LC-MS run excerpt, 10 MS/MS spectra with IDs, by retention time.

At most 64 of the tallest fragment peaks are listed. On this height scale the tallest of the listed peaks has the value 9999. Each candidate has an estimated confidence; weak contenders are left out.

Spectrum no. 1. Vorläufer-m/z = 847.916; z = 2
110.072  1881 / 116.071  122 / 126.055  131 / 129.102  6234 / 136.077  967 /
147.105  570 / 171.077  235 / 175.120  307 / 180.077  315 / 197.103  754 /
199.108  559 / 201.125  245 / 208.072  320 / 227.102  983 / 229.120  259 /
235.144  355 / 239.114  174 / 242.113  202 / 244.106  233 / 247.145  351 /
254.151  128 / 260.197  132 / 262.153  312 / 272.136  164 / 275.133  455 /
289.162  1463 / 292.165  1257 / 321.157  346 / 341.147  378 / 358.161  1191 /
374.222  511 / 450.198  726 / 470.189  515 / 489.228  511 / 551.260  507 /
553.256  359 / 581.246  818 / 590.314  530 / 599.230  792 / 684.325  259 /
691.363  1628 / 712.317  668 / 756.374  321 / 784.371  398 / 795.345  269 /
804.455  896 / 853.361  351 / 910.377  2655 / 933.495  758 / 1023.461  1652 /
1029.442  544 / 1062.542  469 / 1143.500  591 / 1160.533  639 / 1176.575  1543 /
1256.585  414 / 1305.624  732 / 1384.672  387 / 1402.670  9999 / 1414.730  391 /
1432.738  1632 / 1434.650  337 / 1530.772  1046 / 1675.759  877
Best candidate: YKPENEEITTDNIK isolated at M+1, 99%
Stretches of unproven order: T10-N12, I13-K14
What each peak is: y12 at 1402.670, y1-18 at 129.102, y6 at 691.363, y10 at 1176.575, b2 at 292.165, y13 at 1530.772, Y immonium at 136.077, y7 at 804.455, PENEE internal at 599.230, y8 at 933.495, y11 at 1305.624, PENEEI internal at 712.317, y5 at 590.314, PENE internal at 470.189, y9 at 1062.542, y12-18 at 1384.672, PEN internal at 341.147, b12 at 1434.650, y2 at 260.197

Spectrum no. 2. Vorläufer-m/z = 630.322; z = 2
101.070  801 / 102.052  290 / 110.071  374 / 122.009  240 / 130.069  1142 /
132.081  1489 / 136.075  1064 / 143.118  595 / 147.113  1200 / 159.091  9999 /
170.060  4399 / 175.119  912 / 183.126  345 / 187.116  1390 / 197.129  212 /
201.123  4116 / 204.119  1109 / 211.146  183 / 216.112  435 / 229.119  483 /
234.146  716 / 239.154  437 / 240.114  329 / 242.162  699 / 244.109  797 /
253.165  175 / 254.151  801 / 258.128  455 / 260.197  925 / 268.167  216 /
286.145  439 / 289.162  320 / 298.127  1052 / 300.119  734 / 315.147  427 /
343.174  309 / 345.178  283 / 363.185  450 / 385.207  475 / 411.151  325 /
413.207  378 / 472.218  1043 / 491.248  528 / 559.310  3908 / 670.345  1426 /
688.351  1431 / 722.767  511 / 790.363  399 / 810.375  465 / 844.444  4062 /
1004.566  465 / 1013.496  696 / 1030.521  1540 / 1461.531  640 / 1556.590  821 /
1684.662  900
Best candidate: DIWGVEPSDIK isolated at M+1, 99%
Stretches of unproven order: D1-I2, P7-D9
What each peak is: W immonium at 159.091, a2 at 201.123, y8 at 844.444, y5 at 559.310, y9 at 1030.521, y6 at 688.351, y6-18 at 670.345, y1 at 147.113, b4 at 472.218, y2 at 260.197, WG internal at 244.109, PSD internal at 300.119, y9-17 at 1013.496, b2 at 229.119, y7-18^2 at 385.207, WG-28 internal at 216.112, VEPS internal at 413.207, WGV internal at 343.174

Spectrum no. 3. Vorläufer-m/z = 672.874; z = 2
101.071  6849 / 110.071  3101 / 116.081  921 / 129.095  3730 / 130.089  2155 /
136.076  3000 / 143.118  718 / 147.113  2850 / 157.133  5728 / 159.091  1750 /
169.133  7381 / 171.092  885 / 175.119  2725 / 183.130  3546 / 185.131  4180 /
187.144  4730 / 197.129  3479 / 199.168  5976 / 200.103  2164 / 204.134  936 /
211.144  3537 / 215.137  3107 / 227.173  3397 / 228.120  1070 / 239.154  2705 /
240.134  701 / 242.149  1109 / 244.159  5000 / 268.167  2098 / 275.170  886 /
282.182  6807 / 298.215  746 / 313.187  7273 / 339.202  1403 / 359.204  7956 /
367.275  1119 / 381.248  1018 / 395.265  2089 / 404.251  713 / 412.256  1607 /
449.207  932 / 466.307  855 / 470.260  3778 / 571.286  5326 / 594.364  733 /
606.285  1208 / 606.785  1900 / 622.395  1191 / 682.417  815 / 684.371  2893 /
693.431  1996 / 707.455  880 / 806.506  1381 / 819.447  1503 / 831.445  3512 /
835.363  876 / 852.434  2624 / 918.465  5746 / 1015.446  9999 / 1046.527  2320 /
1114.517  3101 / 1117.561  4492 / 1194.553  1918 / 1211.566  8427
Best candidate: LLAQSFLPDPSR isolated at M+1, 99%
Stretches of unproven order: P8-D9, P10-S11
What each peak is: y3 at 359.204, LAQ internal at 313.187, Q immonium at 101.071, y8 at 918.465, y5 at 571.286, y10 at 1117.561, y7 at 831.445, b2 at 227.173, y6 at 684.371, y1 at 175.119, y9 at 1046.527, b3 at 298.215

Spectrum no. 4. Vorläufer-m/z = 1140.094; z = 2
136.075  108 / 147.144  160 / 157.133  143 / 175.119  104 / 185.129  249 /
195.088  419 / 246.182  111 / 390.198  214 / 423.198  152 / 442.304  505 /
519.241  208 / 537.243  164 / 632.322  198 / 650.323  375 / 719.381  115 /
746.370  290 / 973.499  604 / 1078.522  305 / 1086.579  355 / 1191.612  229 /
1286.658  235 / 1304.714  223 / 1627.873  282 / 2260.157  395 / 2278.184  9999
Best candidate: GHLDNISNNLLIGAVNIENEK isolated at M+2, 99%
Stretches of unproven order: G1-H2, L3-D4, S7-L10, G13-V15, N19-K21
What each peak is: y9 at 973.499, b2 at 195.088, b6 at 650.323, y10 at 1086.579, b10 at 1078.522, y6 at 746.370, y15 at 1627.873, b11 at 1191.612, b12 at 1304.714, y3 at 390.198, y4 at 519.241, y5 at 632.322, b5 at 537.243, b4 at 423.198

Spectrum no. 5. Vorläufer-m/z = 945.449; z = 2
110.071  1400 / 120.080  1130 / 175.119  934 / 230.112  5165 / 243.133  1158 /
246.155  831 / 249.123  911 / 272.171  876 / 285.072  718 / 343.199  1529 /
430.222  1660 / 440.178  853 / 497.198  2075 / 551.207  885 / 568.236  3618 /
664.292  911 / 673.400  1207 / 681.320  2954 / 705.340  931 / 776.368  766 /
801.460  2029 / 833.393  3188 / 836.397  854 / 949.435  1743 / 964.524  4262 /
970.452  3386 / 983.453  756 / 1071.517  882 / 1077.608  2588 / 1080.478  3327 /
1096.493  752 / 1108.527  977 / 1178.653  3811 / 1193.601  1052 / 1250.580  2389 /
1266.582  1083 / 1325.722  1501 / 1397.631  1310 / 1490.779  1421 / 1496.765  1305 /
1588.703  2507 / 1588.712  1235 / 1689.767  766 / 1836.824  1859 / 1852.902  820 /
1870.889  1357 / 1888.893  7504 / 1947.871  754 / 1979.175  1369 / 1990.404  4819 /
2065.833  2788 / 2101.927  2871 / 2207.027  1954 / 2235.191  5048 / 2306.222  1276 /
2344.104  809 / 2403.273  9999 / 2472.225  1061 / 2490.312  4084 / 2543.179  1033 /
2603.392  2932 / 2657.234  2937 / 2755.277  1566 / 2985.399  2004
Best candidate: FEDGDFTLYQSNAILR isolated at M+1, 90%
Stretches of unproven order: F1-D5, S11-L15
What each peak is: y8 at 964.524, y10 at 1178.653, y9 at 1077.608, y7 at 801.460, y11 at 1325.722, y6 at 673.400, F immonium at 120.080, y1 at 175.119, a2 at 249.123

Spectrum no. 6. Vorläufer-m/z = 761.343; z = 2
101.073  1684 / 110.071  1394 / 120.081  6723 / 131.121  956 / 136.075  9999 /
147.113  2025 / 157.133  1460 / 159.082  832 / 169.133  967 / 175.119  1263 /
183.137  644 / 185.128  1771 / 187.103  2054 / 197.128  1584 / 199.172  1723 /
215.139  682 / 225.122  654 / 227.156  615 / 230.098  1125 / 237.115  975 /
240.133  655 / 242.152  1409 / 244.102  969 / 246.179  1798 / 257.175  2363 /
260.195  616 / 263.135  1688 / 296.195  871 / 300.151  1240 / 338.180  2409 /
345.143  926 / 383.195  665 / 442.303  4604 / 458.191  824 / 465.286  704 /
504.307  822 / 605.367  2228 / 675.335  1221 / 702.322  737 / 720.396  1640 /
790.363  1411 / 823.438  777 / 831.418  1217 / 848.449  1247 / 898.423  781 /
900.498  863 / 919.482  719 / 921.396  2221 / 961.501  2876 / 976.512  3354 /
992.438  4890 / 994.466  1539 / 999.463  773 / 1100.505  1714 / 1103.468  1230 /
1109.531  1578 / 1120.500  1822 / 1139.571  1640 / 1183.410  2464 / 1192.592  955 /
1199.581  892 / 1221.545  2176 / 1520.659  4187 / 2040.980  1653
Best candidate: DALTQAMDEELER isolated at M+1, 90%
Stretches of unproven order: D1-L3, E9-E12
What each peak is: y8 at 992.438, y7 at 921.396, y10 at 1221.545, y9 at 1120.500, Q immonium at 101.073, y6 at 790.363, y1 at 175.119, b3 at 300.151, y9-17 at 1103.468, y5 at 675.335, b4-18 at 383.195

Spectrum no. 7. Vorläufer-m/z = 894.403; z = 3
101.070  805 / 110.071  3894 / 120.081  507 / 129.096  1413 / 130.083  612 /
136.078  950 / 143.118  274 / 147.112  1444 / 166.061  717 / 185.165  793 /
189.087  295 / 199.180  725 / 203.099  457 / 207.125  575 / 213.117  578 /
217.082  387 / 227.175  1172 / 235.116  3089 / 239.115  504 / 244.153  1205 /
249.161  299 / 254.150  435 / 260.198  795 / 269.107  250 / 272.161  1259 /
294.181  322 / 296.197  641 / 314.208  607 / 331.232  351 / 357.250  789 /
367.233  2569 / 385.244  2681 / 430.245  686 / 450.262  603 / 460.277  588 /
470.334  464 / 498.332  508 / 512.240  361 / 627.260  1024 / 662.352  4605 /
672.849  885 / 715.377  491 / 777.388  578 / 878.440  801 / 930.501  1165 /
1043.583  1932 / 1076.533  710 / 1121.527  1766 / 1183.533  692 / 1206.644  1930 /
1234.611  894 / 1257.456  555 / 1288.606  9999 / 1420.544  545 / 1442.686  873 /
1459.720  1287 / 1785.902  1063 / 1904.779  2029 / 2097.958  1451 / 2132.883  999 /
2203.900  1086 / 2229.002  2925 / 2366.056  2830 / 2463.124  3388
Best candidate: TDPHMC(mmts)DFLETHYLNEQVEAIK isolated at M+2, 99%
Stretches of unproven order: T1-D2, C6-H12, N15-V18
What each peak is: H immonium at 110.071, y20 at 2463.124, y18 at 2229.002, y19 at 2366.056, y9 at 1043.583, y10 at 1206.644, y17 at 2097.958, y1 at 147.112, y8 at 930.501, Y immonium at 136.078, Q immonium at 101.070, y2 at 260.198, y19^2 at 1183.533, y3-17 at 314.208, y4 at 460.277, F immonium at 120.081, b2 at 217.082, y3 at 331.232, a2 at 189.087

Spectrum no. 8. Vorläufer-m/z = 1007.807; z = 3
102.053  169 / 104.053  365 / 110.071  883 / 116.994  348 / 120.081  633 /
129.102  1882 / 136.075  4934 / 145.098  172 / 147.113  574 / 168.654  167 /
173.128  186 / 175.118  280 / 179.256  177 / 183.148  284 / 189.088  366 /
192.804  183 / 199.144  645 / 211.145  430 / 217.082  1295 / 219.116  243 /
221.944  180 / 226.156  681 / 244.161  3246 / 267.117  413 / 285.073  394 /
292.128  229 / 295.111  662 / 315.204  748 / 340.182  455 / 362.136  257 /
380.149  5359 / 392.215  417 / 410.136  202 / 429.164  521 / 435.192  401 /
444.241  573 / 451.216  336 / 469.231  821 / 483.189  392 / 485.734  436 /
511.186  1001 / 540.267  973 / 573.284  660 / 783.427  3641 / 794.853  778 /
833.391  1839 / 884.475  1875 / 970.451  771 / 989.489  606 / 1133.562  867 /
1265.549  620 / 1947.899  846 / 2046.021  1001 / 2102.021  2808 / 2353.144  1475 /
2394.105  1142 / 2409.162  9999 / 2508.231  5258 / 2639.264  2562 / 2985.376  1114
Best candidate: TDYMVGSYGPRPEEYEFLTPLEEAPK isolated at M+3, 90%
Stretches of unproven order: T1-D2, G6-Y8, G9-L18, P20-L21
What each peak is: y21 at 2409.162, b3 at 380.149, y22 at 2508.231, Y immonium at 136.075, y7 at 783.427, y2 at 244.161, y18 at 2102.021, y23 at 2639.264, y1-18 at 129.102, y8 at 884.475, b2 at 217.082, b4 at 511.186, PLEEA internal at 540.267, PLEE internal at 469.231, y3 at 315.204, y2-18 at 226.156, YM internal at 295.111, y5 at 573.284, F immonium at 120.081, y1 at 147.113, y4 at 444.241, PL internal at 211.145, y7^2 at 392.215, YM-28 internal at 267.117, a4 at 483.189, a2 at 189.088, M immonium at 104.053, PL-28 internal at 183.148, b3-18 at 362.136, DYM internal at 410.136

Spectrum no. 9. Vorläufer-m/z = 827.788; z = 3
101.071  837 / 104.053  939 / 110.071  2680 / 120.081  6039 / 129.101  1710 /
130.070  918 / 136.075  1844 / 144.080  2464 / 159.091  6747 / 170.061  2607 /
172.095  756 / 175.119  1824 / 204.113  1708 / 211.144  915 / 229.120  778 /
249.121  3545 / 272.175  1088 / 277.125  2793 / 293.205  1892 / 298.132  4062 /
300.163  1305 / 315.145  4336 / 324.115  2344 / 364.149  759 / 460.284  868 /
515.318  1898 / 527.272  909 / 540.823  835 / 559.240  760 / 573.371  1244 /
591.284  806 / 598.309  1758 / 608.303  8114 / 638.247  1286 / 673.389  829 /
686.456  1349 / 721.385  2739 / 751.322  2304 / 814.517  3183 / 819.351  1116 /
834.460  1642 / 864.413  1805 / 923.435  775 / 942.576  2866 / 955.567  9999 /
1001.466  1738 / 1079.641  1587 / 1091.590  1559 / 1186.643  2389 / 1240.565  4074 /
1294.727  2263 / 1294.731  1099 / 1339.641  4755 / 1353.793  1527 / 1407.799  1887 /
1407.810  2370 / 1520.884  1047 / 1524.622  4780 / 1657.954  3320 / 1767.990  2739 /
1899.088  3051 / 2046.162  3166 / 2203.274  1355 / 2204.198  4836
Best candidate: FESAFLQHILSQHQQLLATIR isolated at M+1, 99%
Stretches of unproven order: F1-E2, L6-Q7, S11-Q12, A18-I20
What each peak is: F immonium at 120.081, y19 at 2204.198, a2 at 249.121, y14 at 1657.954, y7 at 814.517, y17 at 2046.162, y16 at 1899.088, y8 at 942.576, y15-18 at 1767.990, H immonium at 110.071, b10 at 1186.643, y12 at 1407.810, y11 at 1294.727, y1 at 175.119, y9 at 1079.641, y6 at 686.456, y5 at 573.371, y13 at 1520.884, y4 at 460.284, Q immonium at 101.071, b3 at 364.149

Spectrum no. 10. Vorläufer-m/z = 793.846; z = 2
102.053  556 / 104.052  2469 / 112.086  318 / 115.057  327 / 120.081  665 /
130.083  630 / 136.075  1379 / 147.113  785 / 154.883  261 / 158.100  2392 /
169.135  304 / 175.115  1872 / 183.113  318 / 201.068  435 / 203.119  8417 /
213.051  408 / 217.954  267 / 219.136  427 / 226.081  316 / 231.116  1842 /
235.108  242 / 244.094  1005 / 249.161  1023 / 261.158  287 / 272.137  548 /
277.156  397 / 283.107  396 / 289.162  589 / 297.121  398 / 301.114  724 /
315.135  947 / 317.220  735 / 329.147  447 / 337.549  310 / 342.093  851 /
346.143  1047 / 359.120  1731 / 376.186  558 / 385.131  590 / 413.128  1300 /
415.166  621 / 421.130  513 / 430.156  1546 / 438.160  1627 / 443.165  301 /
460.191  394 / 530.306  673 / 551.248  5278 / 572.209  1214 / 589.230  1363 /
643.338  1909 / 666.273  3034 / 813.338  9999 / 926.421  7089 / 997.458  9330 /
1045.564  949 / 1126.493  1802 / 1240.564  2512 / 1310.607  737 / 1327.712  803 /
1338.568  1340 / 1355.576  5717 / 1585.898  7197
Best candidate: MVDNEAIFDIC(mmts)NR isolated at M+1, 99%
Stretches of unproven order: M1-V2
What each peak is: y6 at 813.338, y8 at 997.458, a2 at 203.119, y7 at 926.421, y11 at 1355.576, y4 at 551.248, y5 at 666.273, y10 at 1240.564, M immonium at 104.052, y1 at 175.115, b2 at 231.116, y9 at 1126.493, DNE internal at 359.120, y3 at 438.160, DNEA internal at 430.156, b5 at 589.230, y11-17 at 1338.568, b5-17 at 572.209, b3 at 346.143, NE internal at 244.094, F immonium at 120.081, y2 at 289.162, IFD internal at 376.186, y2-17 at 272.137, y3-17 at 421.130, VDN internal at 329.147, b4 at 460.191, R-17 immonium at 112.086, NE-18 internal at 226.081, b4-17 at 443.165, IF internal at 261.158

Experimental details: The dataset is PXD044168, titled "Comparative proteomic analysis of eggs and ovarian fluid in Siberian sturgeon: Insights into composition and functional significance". The sample originates from Acipenser baerii. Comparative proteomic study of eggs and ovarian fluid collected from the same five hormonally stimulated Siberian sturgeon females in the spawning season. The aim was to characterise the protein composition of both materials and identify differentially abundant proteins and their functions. Peptides were produced with trypsin as the protease. The peptides were measured on Orbitrap Exploris 480.